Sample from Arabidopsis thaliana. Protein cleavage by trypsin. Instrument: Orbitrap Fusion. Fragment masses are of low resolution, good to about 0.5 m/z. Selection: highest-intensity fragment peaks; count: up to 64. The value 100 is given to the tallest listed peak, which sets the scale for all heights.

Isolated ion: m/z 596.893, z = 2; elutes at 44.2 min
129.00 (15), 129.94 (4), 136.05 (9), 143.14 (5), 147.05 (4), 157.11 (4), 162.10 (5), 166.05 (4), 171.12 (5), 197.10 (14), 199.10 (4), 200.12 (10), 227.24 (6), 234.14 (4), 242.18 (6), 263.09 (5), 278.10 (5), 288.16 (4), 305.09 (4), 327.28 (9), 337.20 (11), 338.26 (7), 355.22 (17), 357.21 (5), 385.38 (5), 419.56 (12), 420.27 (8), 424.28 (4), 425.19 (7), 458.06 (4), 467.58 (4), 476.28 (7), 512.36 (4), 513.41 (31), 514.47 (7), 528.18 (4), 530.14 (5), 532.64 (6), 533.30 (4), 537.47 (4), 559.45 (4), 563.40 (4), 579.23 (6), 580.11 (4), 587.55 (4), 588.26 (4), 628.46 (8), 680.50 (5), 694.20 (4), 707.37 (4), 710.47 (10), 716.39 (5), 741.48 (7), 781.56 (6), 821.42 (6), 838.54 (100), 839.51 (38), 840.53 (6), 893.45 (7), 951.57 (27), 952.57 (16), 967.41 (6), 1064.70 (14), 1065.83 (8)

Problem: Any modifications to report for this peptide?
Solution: No.

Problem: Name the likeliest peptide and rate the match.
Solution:
* KLLPLDLRPK	almost certain

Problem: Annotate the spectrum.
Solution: 147.05 -> y1; 513.41 -> y4; 628.46 -> y5; 741.48 -> y6; 838.54 -> y7; 951.57 -> y8; 476.28 -> y8++; 1064.70 -> y9; 242.18 -> b2; 355.22 -> b3; 680.50 -> b6; 129.00 -> y1-H2O; 227.24 -> y2-NH3; 821.42 -> y7-NH3; 337.20 -> b3-H2O; 327.28 -> a3; 424.28 -> a4; 537.47 -> a5; 514.47 -> y4 13C; 839.51 -> y7 13C; 952.57 -> y8 13C; 1065.83 -> y9 13C

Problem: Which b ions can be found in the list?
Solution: b2, b3 and b6.

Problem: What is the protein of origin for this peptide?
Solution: Large ribosomal subunit protein uL29x (RPL35C, Q9M3D2), residues 77 to 86; number of other genes with the same peptide: 9.

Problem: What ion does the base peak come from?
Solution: At m/z 838.54 the ion is y7, which denotes the last 7 residues (PLDLRPK), charge 1+.